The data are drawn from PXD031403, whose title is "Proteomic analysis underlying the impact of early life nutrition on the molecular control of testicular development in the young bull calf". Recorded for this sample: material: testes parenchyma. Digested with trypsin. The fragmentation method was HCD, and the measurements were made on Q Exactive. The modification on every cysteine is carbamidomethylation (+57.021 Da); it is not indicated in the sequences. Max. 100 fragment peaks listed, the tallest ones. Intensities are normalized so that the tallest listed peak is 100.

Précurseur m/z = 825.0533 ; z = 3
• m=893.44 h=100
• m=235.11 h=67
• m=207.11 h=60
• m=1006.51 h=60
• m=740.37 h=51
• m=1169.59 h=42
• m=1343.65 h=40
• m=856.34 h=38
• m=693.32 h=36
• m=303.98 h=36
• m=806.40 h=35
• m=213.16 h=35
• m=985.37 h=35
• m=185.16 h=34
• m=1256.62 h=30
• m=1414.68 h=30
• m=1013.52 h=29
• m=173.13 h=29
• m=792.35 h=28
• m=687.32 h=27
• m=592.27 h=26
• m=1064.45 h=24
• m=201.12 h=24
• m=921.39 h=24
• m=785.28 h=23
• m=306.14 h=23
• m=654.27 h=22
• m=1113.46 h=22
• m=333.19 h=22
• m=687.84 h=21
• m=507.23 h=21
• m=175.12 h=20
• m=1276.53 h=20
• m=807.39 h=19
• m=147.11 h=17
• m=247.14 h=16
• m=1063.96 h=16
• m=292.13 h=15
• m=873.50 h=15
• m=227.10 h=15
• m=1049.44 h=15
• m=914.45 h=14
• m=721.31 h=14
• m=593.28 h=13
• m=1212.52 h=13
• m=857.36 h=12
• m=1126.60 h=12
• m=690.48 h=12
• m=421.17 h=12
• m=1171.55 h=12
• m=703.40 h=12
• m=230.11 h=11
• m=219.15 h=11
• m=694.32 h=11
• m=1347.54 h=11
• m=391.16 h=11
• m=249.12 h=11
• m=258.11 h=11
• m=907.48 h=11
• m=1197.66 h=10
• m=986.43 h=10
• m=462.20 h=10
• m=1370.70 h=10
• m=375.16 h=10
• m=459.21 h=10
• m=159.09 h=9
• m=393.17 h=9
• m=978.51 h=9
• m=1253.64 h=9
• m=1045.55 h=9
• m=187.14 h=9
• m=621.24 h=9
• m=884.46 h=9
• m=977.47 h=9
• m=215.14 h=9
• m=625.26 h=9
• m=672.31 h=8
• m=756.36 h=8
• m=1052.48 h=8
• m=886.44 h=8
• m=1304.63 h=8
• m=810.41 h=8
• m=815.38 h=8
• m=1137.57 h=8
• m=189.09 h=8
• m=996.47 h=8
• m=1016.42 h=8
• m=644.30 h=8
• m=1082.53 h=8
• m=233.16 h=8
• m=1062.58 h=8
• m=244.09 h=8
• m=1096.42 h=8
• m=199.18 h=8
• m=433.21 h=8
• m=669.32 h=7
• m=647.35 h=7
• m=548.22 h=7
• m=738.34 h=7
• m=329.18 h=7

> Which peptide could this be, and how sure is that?
LVVTQEDVELAYQEAMM[Oxidation]NM[Oxidation]AR (95%)

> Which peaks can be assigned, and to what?
175.12: y1 | 185.16: a2 | 213.16: b2 | 421.17: internal-YQE | 507.23: y4 | 548.22: y9-H2O++ | 654.27: y5 | 721.31: y18+++ | 792.35: y7-CH4SO | 856.34: y7 | 884.46: b8 | 921.39: y8-CH4SO | 985.37: y8 | 996.47: b9-NH3 | 1013.52: b9 | 1096.42: y9-NH3 | 1113.46: y9 | 1126.60: b10 | 1171.55: y20-H2O++ | 1197.66: b11 | 1212.52: y10-CH4SO | 1276.53: y10 | 1343.65: b12-NH3 | 1347.54: y11